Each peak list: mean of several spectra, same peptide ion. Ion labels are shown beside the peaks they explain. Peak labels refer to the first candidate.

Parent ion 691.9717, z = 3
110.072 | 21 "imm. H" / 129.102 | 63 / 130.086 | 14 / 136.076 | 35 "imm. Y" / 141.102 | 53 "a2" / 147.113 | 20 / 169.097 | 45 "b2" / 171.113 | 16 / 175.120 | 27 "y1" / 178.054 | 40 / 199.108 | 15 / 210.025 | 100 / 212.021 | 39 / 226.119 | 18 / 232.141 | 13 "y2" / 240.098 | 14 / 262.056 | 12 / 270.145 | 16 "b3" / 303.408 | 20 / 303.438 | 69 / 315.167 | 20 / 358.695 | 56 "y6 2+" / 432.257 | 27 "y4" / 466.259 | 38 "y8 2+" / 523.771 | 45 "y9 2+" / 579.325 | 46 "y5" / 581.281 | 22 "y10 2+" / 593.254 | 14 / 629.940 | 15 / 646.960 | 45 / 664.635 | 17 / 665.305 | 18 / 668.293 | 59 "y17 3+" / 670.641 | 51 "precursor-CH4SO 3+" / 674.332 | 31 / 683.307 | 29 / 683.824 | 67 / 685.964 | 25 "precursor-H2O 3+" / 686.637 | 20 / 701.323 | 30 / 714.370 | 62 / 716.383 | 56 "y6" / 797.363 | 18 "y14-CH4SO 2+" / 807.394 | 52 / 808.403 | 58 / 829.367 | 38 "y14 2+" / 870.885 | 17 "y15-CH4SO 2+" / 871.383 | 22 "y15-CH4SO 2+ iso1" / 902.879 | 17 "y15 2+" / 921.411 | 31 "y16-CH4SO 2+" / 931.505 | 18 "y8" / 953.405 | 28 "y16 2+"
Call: APTM[Oxidation]GEM[Oxidation]YN[Deamidated]DSKHFSIGR (0.99)
Bond coverage: 12 of 17
Residues whose order the peaks leave open: G5-Y8, S11-K12, S15-I16

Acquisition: Material from Escherichia coli was analysed. The data were collected using HCD fragmentation.